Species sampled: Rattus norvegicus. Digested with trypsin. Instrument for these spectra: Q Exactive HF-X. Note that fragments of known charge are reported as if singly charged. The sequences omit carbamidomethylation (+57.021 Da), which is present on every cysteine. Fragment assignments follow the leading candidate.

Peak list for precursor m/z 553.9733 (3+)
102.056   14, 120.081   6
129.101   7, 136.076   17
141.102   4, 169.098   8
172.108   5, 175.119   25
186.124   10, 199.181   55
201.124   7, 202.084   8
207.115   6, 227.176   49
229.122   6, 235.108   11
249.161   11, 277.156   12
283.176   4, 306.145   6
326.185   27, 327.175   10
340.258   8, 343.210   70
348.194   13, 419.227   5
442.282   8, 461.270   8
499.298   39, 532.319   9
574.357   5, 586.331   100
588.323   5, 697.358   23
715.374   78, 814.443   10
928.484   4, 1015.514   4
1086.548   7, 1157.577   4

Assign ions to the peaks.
{"E immonium": 102.056, "Y immonium": 136.076, "internal PA-CO": 141.102, "internal PA": 169.098, "y3 2+": 172.108, "y1": 175.119, "a2": 199.181, "internal SN": 202.084, "b2": 227.176, "internal IY-CO": 249.161, "internal IY": 277.156, "y3-NH3": 326.185, "b3": 340.258, "y3": 343.210, "y4": 442.282, "y5": 499.298, "y6": 586.331, "y7-H2O": 697.358, "y7": 715.374, "b8-H2O": 814.443}

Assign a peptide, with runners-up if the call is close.
LLIYGASNLESGVPAR
Certainty: firm